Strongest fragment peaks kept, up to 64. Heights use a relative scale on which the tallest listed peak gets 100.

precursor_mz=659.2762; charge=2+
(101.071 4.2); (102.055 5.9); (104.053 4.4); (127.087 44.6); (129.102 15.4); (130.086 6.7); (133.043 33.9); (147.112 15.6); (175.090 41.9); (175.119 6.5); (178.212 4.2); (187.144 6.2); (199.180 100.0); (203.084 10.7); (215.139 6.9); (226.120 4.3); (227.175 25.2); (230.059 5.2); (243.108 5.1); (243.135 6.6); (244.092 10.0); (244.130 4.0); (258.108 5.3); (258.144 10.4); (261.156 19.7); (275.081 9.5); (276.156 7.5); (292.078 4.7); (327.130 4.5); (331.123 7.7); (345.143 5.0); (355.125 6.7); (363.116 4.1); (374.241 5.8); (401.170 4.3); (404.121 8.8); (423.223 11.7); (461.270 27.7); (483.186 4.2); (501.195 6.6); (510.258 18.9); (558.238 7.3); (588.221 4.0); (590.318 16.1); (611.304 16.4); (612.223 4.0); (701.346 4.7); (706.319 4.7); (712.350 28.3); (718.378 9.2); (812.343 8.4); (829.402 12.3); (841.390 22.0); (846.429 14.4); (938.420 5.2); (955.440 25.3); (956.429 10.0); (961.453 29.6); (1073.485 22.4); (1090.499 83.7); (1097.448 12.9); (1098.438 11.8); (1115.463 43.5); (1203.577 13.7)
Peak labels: 147.11 [y1] | 276.16 [y2] | 423.22 [y3] | 510.26 [y4] | 611.30 [y5] | 712.35 [y6] | 841.39 [y7] | 955.44 [y8] | 1115.46 [y9] | 558.24 [y9²⁺] | 203.08 [b2] | 363.12 [b3] | 129.10 [y1-H2O] | 130.09 [y1-NH3] | 258.14 [y2-H2O] | 938.42 [y8-NH3] | 1097.45 [y9-H2O] | 1098.44 [y9-NH3] | 175.09 [a2] | 327.13 [int(NET-H2O)] | 345.14 [int(NET)] | 404.12 [int(C[+57.0215]NE)] | 102.06 [Imm-E] | 104.05 [Imm-M] | 133.04 [Imm-C(cam)]
Best match: AMC[+57.0215]NETTSFEK
Est. probability: 99%
Alternatives: nothing close
Elemental formula: C53H84N14O21S2
Calculated mass: 1316.5377 Da
Precursor mass error: +0.1 ppm
Explained intensity: 40%
Bond coverage: 9 of 10
Measured neutral mass: 1316.538 Da
Order not fixed by the main ion series: A1-M2

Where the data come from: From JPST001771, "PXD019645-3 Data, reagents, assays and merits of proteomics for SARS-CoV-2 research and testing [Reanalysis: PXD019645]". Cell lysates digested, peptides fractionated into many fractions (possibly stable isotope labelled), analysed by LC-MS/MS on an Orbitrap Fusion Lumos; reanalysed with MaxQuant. The sample: material: cells. Digestion was done with trypsin. Spectra were acquired on Orbitrap Fusion Lumos.